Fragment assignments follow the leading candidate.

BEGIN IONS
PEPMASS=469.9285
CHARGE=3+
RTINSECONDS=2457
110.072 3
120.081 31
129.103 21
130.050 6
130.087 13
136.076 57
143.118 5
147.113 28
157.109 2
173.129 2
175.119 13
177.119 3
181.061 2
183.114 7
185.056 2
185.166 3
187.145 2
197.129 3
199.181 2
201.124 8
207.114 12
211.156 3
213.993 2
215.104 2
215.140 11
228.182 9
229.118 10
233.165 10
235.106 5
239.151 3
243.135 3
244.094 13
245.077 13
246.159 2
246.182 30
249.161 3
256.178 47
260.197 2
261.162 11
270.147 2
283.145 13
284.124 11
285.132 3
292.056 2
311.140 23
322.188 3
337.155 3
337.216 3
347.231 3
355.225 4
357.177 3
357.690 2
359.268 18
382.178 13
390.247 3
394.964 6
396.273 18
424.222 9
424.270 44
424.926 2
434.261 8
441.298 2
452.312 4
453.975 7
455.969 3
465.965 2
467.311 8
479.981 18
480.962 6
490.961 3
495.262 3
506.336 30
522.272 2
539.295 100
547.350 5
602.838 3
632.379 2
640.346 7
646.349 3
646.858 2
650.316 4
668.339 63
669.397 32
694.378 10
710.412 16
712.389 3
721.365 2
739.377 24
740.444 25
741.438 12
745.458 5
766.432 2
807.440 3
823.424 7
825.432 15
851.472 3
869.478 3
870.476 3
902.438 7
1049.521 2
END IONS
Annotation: F immonium at 120.08 | y1-H2O at 129.10 | y1-NH3 at 130.09 | Y immonium at 136.08 | y1 at 147.11 | b3²⁺ at 177.12 | int VP at 197.13 | a2 at 228.18 | int FI-CO at 233.17 | b2-NH3 at 239.15 | int DE at 245.08 | y2 at 246.18 | b2 at 256.18 | int FI at 261.16 | b5²⁺ at 270.15 | int YF-CO at 283.15 | int PAD at 284.12 | int YF at 311.14 | y3 at 359.27 | int AYF at 382.18 | a4 at 396.27 | int YFI at 424.22 | b4 at 424.27 | int AYFI at 495.26 | y4 at 506.34 | b5-NH3 at 522.27 | b5 at 539.30 | a6 at 640.35 | b6 at 668.34 | y5 at 669.40 | b7-H2O at 721.37 | b7 at 739.38 | y6 at 740.44 | y7-H2O at 851.47 | y7 at 869.48 | y7 isotope at 870.48 | b8 at 902.44
Top candidate: RVPADEAYFIVK (confidence 99%)
PTMs: none
Explained intensity: 69%
Bond coverage: 10 of 11
From protein: FERM, ARHGEF and pleckstrin domain-containing protein 2 (FARP2, O94887)

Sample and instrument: Biological source: Homo sapiens. Digestion: trypsin. The fragments were produced by HCD.